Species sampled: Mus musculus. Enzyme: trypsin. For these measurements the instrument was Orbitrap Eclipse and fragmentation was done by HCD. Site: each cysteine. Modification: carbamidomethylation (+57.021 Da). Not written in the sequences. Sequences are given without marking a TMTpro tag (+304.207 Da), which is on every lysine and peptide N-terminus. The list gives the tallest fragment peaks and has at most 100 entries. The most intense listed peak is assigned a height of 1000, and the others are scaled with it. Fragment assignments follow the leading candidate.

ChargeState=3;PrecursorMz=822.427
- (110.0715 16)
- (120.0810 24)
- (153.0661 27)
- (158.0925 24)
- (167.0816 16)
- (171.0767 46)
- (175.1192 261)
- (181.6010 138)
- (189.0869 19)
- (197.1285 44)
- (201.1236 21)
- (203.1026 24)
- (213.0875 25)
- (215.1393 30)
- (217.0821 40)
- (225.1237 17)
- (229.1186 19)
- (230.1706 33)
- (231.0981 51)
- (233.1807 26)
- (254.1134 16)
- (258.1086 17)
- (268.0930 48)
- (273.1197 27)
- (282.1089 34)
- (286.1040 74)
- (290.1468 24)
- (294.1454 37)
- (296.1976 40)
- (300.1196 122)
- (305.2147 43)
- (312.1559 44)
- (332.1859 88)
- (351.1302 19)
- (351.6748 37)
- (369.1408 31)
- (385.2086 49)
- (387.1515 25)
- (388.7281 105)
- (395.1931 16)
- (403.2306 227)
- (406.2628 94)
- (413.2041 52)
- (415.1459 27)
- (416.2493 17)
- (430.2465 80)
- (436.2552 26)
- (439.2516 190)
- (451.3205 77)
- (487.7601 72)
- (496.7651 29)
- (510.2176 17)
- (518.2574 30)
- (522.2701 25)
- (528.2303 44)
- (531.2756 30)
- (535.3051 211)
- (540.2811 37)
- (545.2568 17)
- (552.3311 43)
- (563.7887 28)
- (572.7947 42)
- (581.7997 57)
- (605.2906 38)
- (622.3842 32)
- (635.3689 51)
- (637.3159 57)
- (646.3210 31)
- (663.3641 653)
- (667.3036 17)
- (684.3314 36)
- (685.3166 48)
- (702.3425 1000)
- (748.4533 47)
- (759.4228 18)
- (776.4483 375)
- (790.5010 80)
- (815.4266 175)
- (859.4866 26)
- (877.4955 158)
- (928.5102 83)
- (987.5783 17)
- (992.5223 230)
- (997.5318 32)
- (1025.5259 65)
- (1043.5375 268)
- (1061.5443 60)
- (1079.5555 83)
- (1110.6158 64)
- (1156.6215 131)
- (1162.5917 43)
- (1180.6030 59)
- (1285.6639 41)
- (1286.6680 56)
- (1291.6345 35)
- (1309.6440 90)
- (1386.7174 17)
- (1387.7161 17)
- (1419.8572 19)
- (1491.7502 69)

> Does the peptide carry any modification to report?
Yes, it is modified: formylation on S11.

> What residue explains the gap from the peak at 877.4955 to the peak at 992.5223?
Subtraction gives 115.0268, which matches the residue mass of aspartate (D) (115.0269).

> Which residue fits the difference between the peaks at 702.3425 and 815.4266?
For a gap of 113.0841, the match is leucine or isoleucine (L/I), with residue mass 113.0841.

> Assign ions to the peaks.
158.0925 y(1)-NH3
171.0767 ST-H2O internal
175.1192 y(1)
189.0869 ST internal
197.1285 LT-H2O internal
201.1236 IS(fo)-CO internal
203.1026 TE-CO internal
213.0875 TE-H2O internal
215.1393 LT internal
217.0821 TD internal
229.1186 IS(fo) internal
231.0981 TE internal
258.1086 EQ internal
273.1197 y(2)-NH3
282.1089 PSD-H2O internal
290.1468 y(2)
294.1454 y(5)-H2O++
300.1196 PSD internal
305.2147 tag ion
351.6748 y(6)++
403.2306 y(3)
406.2628 b(1)
413.2041 LPSD internal
518.2574 y(4)
522.2701 y(9)++
528.2303 PSDID internal
535.3051 b(2)
605.2906 y(5)
635.3689 a(3)
663.3641 b(3)
684.3314 y(6)-H2O
685.3166 y(6)-NH3
702.3425 y(6)
748.4533 a(4)
759.4228 b(4)-NH3
776.4483 b(4)
815.4266 y(7)
859.4866 b(5)-H2O
877.4955 b(5)
928.5102 y(8)
992.5223 b(6)
1025.5259 y(9)-H2O
1043.5375 y(9)
1061.5443 b(7)-H2O
1079.5555 b(7)
1156.6215 y(10)
1162.5917 b(8)-H2O
1180.6030 b(8)
1285.6639 y(11)
1286.6680 y(11) 13C
1291.6345 b(9)-H2O
1309.6440 b(9)
1386.7174 y(12)
1387.7161 y(12) 13C

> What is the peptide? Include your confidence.
TEQLTDSTEIS(fo)LLPSDIDR [strong]